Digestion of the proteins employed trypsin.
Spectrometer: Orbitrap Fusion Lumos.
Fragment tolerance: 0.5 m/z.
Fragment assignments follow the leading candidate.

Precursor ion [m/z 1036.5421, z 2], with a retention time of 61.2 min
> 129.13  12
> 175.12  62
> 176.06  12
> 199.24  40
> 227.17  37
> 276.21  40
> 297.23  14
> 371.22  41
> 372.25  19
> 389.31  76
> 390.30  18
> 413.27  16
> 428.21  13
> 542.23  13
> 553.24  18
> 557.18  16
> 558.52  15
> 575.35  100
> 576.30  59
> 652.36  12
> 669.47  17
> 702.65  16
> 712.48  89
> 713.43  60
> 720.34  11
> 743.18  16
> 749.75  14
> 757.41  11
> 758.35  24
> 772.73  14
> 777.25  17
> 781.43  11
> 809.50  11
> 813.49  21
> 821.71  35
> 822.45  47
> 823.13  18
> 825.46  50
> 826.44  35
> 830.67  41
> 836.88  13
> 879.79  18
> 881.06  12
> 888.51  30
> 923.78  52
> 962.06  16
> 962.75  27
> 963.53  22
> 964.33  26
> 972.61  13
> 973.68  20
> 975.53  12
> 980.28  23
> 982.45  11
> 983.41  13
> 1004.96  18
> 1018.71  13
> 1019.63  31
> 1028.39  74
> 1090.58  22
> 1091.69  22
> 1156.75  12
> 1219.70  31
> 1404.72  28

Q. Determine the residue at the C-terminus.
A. Arginine [R].

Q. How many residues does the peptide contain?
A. 17 residues in total.

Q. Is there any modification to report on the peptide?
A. The answer is no.

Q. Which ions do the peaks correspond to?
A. 175.12: y1 +R, 276.21: y2 +T, 389.31: y3 +L, 575.35: y4 +W, 712.48: y5 +H, 825.46: y6 +L, 1090.58: y8 +QH, 702.65: y11++ +GQQ, 830.67: y13++ +QQ, 923.78: y15++ +AD, 980.28: y16++ +L, 227.17: b2 +LL, 413.27: b4 +AD, 669.47: b6 +QQ, 982.45: b9 +GQQ, 371.22: y3-H2O, 652.36: b6-NH3, 199.24: a2, 1028.39: parent-NH3++, 390.30: y3 13C

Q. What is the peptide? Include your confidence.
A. LLADQQGQQQHLHWLTR
How sure: secure

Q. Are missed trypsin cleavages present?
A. No site was missed.

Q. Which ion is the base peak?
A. m/z 575.35: y4, the last 4 residues (WLTR), charge 1+.